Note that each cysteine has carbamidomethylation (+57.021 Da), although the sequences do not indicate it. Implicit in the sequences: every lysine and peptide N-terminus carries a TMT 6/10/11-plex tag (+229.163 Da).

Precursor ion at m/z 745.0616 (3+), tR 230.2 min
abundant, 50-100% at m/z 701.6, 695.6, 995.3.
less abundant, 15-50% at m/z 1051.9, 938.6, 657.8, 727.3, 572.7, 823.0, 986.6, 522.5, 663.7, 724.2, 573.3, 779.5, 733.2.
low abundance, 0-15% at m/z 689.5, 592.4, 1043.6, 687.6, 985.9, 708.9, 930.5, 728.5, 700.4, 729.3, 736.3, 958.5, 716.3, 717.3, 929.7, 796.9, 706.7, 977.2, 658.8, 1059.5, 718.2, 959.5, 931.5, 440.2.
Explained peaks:
  700.4 b5
  930.5 b7
  1043.6 b8
  522.5 b8(2+)
  687.6 b12(2+)
  938.6 b17(2+)
  995.3 b18(2+)
  1051.9 b19(2+)
  592.4 b10-H2O(2+)
  779.5 b14-H2O(2+)
  823.0 b15-H2O(2+)
  929.7 b17-H2O(2+)
  931.5 b7 13C
Putative IDs:
1. VATAQDDITGDGTTSNVLII - 90%
Molecular formula: C92[13C]4H162N23[15N]O36 | Calculated monoisotopic mass: 2232.1688 Da | Intensity explained: 37% | Bonds covered: 7 of 19 | Protein: T-complex protein 1 subunit zeta (Cct6a, F7ELS2) | Residues: 80-99 | Observed mass: 2232.163 Da | Termini: one end was not made by the enzyme

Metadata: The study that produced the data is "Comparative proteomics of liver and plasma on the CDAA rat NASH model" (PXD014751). The sample derives from Rattus norvegicus. The sample: strain: Han Wistar (RjHan:WI); time: 12 weeks on diet; diet: CDAA and CSAA animals mixed in one TMT plex. Digested with trypsin. Instrument: Orbitrap Fusion Lumos; fragmentation: CID. MS2 resolution: low (0.5 m/z tolerance).